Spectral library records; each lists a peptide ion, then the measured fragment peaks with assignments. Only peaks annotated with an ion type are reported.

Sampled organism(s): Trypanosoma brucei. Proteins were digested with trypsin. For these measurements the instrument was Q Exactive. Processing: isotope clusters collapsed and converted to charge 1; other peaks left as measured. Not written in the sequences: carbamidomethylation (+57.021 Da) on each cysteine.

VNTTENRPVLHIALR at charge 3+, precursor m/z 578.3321
Mz = 102.055; i = 3; ann = immonium E | Mz = 110.072; i = 11; ann = immonium H | Mz = 175.119; i = 9; ann = y1 | Mz = 186.124; i = 3; ann = a2 | Mz = 197.092; i = 6; ann = b2-NH3 | Mz = 197.129; i = 3; ann = PV internal | Mz = 214.119; i = 14; ann = b2 | Mz = 216.098; i = 3; ann = NT internal | Mz = 315.167; i = 2; ann = b3 | Mz = 359.240; i = 8; ann = y3
Mz = 472.325; i = 12; ann = y4 | Mz = 609.383; i = 7; ann = y5 | Mz = 722.465; i = 2; ann = y6 | Mz = 808.457; i = 5; ann = y14-H2O++ | Mz = 918.592; i = 11; ann = y8 | Mz = 1171.706; i = 2; ann = y10-NH3 | Mz = 1188.735; i = 21; ann = y10 | Mz = 1317.776; i = 22; ann = y11 | Mz = 1401.801; i = 2; ann = y12-NH3 | Mz = 1418.825; i = 46; ann = y12
Mz = 1501.867; i = 2; ann = y13-H2O | Mz = 1502.857; i = 7; ann = y13-NH3 | Mz = 1519.877; i = 100; ann = y13 | Mz = 1616.893; i = 46; ann = y14-NH3 | Mz = 1633.914; i = 82; ann = y14
Match confidence: 99%

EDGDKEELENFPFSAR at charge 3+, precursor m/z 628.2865
Mz = 102.056; i = 11; ann = a1 | Mz = 120.081; i = 42; ann = immonium F | Mz = 175.119; i = 10; ann = y1 | Mz = 215.139; i = 4; ann = EL-CO internal | Mz = 227.067; i = 3; ann = b2-H2O | Mz = 243.135; i = 3; ann = EL internal | Mz = 333.189; i = 6; ann = y3 | Mz = 480.258; i = 18; ann = y4 | Mz = 560.285; i = 4; ann = y5-NH3 | Mz = 577.311; i = 100; ann = y5
Mz = 656.252; i = 4; ann = b6-H2O | Mz = 724.381; i = 10; ann = y6 | Mz = 782.369; i = 2; ann = y13-H2O++ | Mz = 785.294; i = 8; ann = b7-H2O | Mz = 803.299; i = 3; ann = b7 | Mz = 821.396; i = 3; ann = y7-NH3 | Mz = 838.421; i = 10; ann = y7 | Mz = 898.380; i = 7; ann = b8-H2O | Mz = 916.393; i = 2; ann = b8 | Mz = 950.444; i = 2; ann = y8-NH3
Mz = 967.468; i = 3; ann = y8 | Mz = 1027.416; i = 2; ann = b9-H2O | Mz = 1045.444; i = 2; ann = b9 | Mz = 1141.469; i = 4; ann = b10-H2O | Mz = 1159.476; i = 3; ann = b10
Match confidence: 99%

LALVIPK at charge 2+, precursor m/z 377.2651
Mz = 101.108; i = 1; ann = immonium K | Mz = 129.103; i = 12; ann = y1-H2O | Mz = 130.087; i = 4; ann = y1-NH3 | Mz = 147.113; i = 11; ann = y1 | Mz = 157.134; i = 57; ann = a2 | Mz = 183.150; i = 2; ann = IP-CO internal | Mz = 185.129; i = 37; ann = b2 | Mz = 185.165; i = 89; ann = LV-CO internal | Mz = 211.145; i = 2; ann = IP internal | Mz = 213.160; i = 42; ann = LV internal
Mz = 226.155; i = 12; ann = y2-H2O | Mz = 244.166; i = 100; ann = y2 | Mz = 284.198; i = 26; ann = ALV internal | Mz = 298.213; i = 6; ann = b3 | Mz = 326.245; i = 1; ann = LVI internal | Mz = 357.251; i = 20; ann = y3 | Mz = 369.288; i = 3; ann = a4 | Mz = 397.281; i = 4; ann = b4 | Mz = 456.319; i = 9; ann = y4 | Mz = 569.403; i = 23; ann = y5
Mz = 640.440; i = 22; ann = y6
Match confidence: 90%
Competing matches: IALVLPK (confidence 10%)

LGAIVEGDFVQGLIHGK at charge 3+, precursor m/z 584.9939
Mz = 101.072; i = 13; ann = immonium Q | Mz = 102.055; i = 28; ann = immonium E | Mz = 110.072; i = 28; ann = immonium H | Mz = 120.081; i = 100; ann = immonium F | Mz = 129.103; i = 45; ann = y1-H2O | Mz = 130.087; i = 16; ann = y1-NH3 | Mz = 143.118; i = 16; ann = a2 | Mz = 147.113; i = 36; ann = y1 | Mz = 171.113; i = 51; ann = b2 | Mz = 204.135; i = 15; ann = y2
Mz = 242.150; i = 59; ann = b3 | Mz = 341.190; i = 33; ann = y3 | Mz = 454.282; i = 9; ann = y4 | Mz = 624.383; i = 43; ann = y6 | Mz = 735.420; i = 18; ann = y7-NH3 | Mz = 752.439; i = 29; ann = y7 | Mz = 1170.621; i = 25; ann = y11 | Mz = 1398.744; i = 14; ann = y13
Match confidence: 99%

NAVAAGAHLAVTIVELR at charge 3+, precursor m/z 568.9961
Mz = 102.055; i = 8; ann = immonium E | Mz = 110.072; i = 36; ann = immonium H | Mz = 143.118; i = 13; ann = AV-CO internal | Mz = 158.093; i = 77; ann = a2 | Mz = 171.113; i = 11; ann = AV internal | Mz = 175.119; i = 41; ann = y1 | Mz = 186.088; i = 61; ann = b2 | Mz = 201.124; i = 21; ann = VT internal | Mz = 229.117; i = 8; ann = VE internal | Mz = 251.150; i = 10; ann = HL internal
Mz = 268.127; i = 20; ann = b3-NH3 | Mz = 285.157; i = 34; ann = b3 | Mz = 288.203; i = 31; ann = y2 | Mz = 417.246; i = 8; ann = y3 | Mz = 516.317; i = 19; ann = y4 | Mz = 629.399; i = 11; ann = y5 | Mz = 730.448; i = 40; ann = y6 | Mz = 829.516; i = 34; ann = y7 | Mz = 900.553; i = 62; ann = y8 | Mz = 1013.636; i = 54; ann = y9
Mz = 1150.699; i = 41; ann = y10 | Mz = 1278.752; i = 9; ann = y12 | Mz = 1349.792; i = 30; ann = y13 | Mz = 1420.831; i = 100; ann = y14 | Mz = 1519.901; i = 53; ann = y15
Match confidence: 99%

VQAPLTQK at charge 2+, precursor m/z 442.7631
Mz = 101.072; i = 7; ann = immonium Q | Mz = 129.103; i = 49; ann = y1-H2O | Mz = 130.087; i = 12; ann = y1-NH3 | Mz = 141.103; i = 7; ann = AP-CO internal | Mz = 147.113; i = 22; ann = y1 | Mz = 169.097; i = 6; ann = AP internal | Mz = 172.109; i = 4; ann = QA-CO internal | Mz = 197.129; i = 5; ann = LT-H2O internal | Mz = 200.104; i = 6; ann = QA internal | Mz = 200.140; i = 6; ann = a2
Mz = 211.108; i = 29; ann = b2-NH3 | Mz = 215.140; i = 5; ann = LT internal | Mz = 228.135; i = 68; ann = b2 | Mz = 230.114; i = 7; ann = TQ internal | Mz = 257.162; i = 7; ann = y2-H2O | Mz = 258.145; i = 9; ann = y2-NH3 | Mz = 275.171; i = 7; ann = y2 | Mz = 282.181; i = 4; ann = APL internal | Mz = 299.172; i = 10; ann = b3 | Mz = 312.192; i = 5; ann = PLT internal
Mz = 358.209; i = 7; ann = y3-H2O | Mz = 376.220; i = 33; ann = y3 | Mz = 383.229; i = 5; ann = APLT internal | Mz = 440.249; i = 6; ann = PLTQ internal | Mz = 489.301; i = 6; ann = y4 | Mz = 568.346; i = 4; ann = y5-H2O | Mz = 586.358; i = 90; ann = y5 | Mz = 639.382; i = 14; ann = y6-H2O | Mz = 657.394; i = 100; ann = y6 | Mz = 767.442; i = 26; ann = y7-H2O
Mz = 768.429; i = 24; ann = y7-NH3 | Mz = 785.459; i = 6; ann = y7
Match confidence: 99%